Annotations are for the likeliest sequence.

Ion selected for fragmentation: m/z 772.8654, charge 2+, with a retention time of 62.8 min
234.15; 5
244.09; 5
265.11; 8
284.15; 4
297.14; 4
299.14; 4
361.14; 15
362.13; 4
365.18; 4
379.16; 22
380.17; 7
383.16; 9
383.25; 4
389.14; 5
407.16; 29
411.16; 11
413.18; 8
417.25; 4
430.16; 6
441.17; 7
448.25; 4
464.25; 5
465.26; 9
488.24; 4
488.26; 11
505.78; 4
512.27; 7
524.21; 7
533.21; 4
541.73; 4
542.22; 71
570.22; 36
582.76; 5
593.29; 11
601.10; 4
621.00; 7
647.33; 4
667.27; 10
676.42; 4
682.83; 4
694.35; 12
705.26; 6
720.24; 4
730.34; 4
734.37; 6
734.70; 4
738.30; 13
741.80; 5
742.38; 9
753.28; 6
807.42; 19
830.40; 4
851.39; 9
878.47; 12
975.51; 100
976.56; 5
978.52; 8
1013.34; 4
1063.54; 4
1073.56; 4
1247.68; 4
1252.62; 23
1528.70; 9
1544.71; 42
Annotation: {"y2 +SK": 234.15, "y3 +M": 365.18, "y4 +V": 464.25, "y5 +E": 593.29, "y6 +T": 694.35, "y7 +L": 807.42, "y8 +A": 878.47, "y9 +P": 975.51, "y9++": 488.26, "y12 +GGY": 1252.62, "b4": 407.16, "b5 +Y": 570.22, "b6 +P": 667.27, "b7 +A": 738.30, "b8 +L": 851.39, "y13-NH3++": 682.83, "b4-H2O": 389.14, "a2": 265.11, "a4": 379.16, "a5": 542.22, "int(EGG)": 244.09, "int(PALTE)": 512.27}
Leading candidate: YEGGYPALTEVMSK
Confidence: high
Elemental formula: C69H105N15O23S
Mass error: -4.3 ppm
Cleavages seen: 10 of 13
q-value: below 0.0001
Organism: Bos taurus
Measured neutral mass: 1543.716 Da
Order not shown by the fragments: Y1-E2, S13-K14

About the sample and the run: Derived from Bos taurus. The study compares the proteome of bovine embryos developed in vivo (recovered from superovulated, inseminated donors) with embryos produced in vitro, to assess the maternal contribution to early development. Pools of 4 grade-1 embryos at five stages (4-6 cell, 8-12 cell, morula, compact morula, blastocyst) were analysed by label-free quantitative nanoLC-MS/MS, with 3-4 pools per origin and stage. Recorded for this sample: material: pool of 4 embryos; time: 8-12 cell stage. Proteolytic enzyme: trypsin. Instrument used: timsTOF.